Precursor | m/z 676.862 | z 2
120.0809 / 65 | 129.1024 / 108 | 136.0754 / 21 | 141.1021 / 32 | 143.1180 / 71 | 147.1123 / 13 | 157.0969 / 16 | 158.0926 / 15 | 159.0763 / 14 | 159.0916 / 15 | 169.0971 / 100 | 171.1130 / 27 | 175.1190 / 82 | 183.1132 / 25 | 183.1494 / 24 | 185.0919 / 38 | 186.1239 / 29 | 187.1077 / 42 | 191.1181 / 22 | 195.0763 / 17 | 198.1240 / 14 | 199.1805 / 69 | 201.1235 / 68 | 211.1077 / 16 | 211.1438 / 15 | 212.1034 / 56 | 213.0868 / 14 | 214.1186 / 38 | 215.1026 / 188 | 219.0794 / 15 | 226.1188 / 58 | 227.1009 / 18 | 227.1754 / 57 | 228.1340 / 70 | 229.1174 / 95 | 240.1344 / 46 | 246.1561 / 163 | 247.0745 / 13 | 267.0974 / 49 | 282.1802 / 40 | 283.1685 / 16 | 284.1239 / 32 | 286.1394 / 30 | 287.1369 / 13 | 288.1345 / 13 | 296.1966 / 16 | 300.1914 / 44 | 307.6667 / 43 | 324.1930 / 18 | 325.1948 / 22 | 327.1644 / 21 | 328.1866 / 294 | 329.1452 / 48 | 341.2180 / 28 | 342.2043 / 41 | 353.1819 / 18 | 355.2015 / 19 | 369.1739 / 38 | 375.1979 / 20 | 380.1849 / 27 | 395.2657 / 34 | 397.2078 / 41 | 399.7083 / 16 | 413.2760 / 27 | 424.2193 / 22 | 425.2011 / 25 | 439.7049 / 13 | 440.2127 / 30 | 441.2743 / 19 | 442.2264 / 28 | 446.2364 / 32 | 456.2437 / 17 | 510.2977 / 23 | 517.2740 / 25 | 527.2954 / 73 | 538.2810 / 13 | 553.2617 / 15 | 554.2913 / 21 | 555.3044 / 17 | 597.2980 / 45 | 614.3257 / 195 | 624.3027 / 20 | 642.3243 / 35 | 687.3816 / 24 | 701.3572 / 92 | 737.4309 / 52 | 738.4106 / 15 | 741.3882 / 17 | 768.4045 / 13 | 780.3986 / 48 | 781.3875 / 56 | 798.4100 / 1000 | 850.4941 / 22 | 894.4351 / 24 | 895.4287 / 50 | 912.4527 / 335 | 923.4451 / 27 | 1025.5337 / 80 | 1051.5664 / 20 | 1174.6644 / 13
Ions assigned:
m/z 175.1190: y1
m/z 246.1561: y2
m/z 375.1979: y3
m/z 446.2364: y4
m/z 517.2740: y5
m/z 614.3257: y6
m/z 307.6667: y6++
m/z 701.3572: y7
m/z 798.4100: y8
m/z 399.7083: y8++
m/z 912.4527: y9
m/z 1025.5337: y10
m/z 215.1026: b2
m/z 328.1866: b3
m/z 441.2743: b4
m/z 158.0926: y1-NH3
m/z 597.2980: y6-NH3
m/z 780.3986: y8-H2O
m/z 781.3875: y8-NH3
m/z 894.4351: y9-H2O
m/z 895.4287: y9-NH3
m/z 187.1077: a2
m/z 300.1914: a3
m/z 413.2760: a4
m/z 141.1021: PA-CO internal
m/z 157.0969: PS-CO internal
m/z 169.0971: PA internal
m/z 185.0919: PS internal
m/z 199.1805: LL-CO internal
m/z 201.1235: DL-CO internal
m/z 212.1034: NP internal
m/z 227.1754: LL internal
m/z 228.1340: LN internal
m/z 229.1174: DL internal
m/z 240.1344: PAA internal
m/z 327.1644: SPAA internal
m/z 341.2180: LLN internal
m/z 342.2043: DLL internal
m/z 353.1819: PSPA internal
m/z 369.1739: PAAE internal
m/z 424.2193: PSPAA internal
m/z 440.2127: PAAEA internal
m/z 456.2437: DLLN internal
m/z 553.2617: PSPAAE internal
Candidate peptides:
- VDLLNPSPAAEAR [99%]
Modifications: none | Calculated mass: 1351.7096 Da | Cleavages seen: 11 of 12 | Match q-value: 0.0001 | Measured neutral mass: 1351.709 Da | Termini: one end was not made by the enzyme | Order not shown by the fragments: V1-D2

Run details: enzyme=trypsin. For these measurements the instrument was Q Exactive.